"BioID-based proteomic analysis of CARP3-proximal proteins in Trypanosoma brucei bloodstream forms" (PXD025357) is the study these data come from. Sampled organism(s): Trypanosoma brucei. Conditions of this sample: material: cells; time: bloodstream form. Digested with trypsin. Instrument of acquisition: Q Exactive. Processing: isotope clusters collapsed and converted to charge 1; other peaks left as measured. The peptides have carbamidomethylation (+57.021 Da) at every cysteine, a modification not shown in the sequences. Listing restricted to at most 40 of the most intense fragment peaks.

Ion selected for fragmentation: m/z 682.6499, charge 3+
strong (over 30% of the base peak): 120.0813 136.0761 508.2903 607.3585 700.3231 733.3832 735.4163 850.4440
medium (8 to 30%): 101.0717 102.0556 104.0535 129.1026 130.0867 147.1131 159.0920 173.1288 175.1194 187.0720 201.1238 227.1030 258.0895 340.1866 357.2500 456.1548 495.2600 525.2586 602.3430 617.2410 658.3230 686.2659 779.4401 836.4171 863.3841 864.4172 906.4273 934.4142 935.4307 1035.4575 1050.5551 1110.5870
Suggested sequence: ESPCMVEYSIDQVGYLR - strong, 90%
PTMs: only the fixed ones | Elemental formula: C88H136N22O30S2 | Precursor mass error: +2.2 ppm | Share of listed intensity explained: 51% | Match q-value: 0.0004 | From protein: DNA sliding clamp PCNA (Tb09.160.3710, Q38F34) | Species: Trypanosoma brucei
Peak labels:
y1: 175.1194
y4: 508.2903
y5: 607.3585
y6: 735.4163
y7: 850.4440
y9: 1050.5551
y15-H2O²⁺: 906.4273
b4-H2O: 456.1548
b6-H2O: 686.2659
a1: 102.0556
int SI-CO: 173.1288
int SI: 201.1238
int PC: 258.0895
int PCMVE: 617.2410
immonium Q: 101.0717
immonium M: 104.0535
immonium Y: 136.0761